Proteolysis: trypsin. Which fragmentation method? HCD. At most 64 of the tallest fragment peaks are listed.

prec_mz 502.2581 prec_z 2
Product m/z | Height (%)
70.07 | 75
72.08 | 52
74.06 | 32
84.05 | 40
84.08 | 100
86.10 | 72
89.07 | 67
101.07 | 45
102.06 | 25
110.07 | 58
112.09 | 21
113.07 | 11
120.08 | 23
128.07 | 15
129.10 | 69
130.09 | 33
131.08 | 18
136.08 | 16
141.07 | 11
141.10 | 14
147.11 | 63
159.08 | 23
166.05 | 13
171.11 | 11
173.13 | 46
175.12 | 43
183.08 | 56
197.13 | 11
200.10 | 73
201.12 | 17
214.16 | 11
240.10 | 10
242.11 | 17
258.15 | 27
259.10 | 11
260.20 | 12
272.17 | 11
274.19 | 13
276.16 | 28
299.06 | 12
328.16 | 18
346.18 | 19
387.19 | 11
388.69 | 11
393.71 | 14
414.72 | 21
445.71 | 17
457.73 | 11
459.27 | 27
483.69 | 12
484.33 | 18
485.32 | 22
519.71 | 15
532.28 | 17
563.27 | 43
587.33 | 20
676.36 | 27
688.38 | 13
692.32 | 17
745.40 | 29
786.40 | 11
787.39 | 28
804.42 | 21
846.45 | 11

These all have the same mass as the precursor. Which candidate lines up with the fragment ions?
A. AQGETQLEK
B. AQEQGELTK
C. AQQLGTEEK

AQQLGTEEK, candidate C.

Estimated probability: 99%
Ion assignments:
74.06	T immonium
84.05	E-H2O immonium
84.08	K-NH3 immonium
86.10	L/I immonium
101.07	Q immonium
102.06	E immonium
129.10	y1-H2O
130.09	y1-NH3
147.11	y1
183.08	b2-NH3
200.10	b2
258.15	y2-H2O
276.16	y2
328.16	b3
387.19	y3-H2O
393.71	y7-H2O++
457.73	y8-H2O++
563.27	y5
676.36	y6
786.40	y7-H2O
787.39	y7-NH3
804.42	y7